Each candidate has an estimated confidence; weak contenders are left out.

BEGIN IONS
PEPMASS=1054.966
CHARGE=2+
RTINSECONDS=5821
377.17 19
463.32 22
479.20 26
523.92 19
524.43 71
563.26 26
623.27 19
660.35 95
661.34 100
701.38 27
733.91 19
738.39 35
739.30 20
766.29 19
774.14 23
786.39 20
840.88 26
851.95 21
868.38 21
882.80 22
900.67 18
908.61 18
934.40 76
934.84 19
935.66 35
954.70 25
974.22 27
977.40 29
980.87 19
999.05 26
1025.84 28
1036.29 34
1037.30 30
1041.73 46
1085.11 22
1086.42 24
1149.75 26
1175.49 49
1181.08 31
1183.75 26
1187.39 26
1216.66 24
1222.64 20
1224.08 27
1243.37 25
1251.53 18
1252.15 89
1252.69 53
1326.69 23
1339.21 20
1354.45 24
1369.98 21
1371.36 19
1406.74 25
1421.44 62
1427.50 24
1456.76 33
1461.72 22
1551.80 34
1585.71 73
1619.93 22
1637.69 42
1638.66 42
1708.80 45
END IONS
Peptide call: MGVIASEEEDNPVDVFDDK
Probability: 90%
Modified residues: none | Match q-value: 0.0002 | Organism: Prymnesium parvum | Residues the ladder does not order: M1-I4, S6-E7, E8-N11, P12-V13, D17-K19
Labelled peaks: {"y3": 377.17, "y4": 524.43, "y5": 623.27, "y6": 738.39, "y8": 934.40, "y12": 1421.44, "y14": 1637.69, "y15": 1708.80, "b11": 1175.49, "b15": 1585.71, "b13-NH3": 1354.45, "a7": 660.35, "y6 isotope": 739.30, "y14 isotope": 1638.66}

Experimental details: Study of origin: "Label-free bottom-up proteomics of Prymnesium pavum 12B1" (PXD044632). Species of origin: Prymnesium parvum. Sample conditions: strain: 12B1; material: lyophilized cell pellet; extract: tryptic peptides (urea/SDS lysate). For digestion, trypsin was used. Run on Orbitrap Fusion, fragmented with CID. The fragment scans are low resolution (about ±0.5 m/z).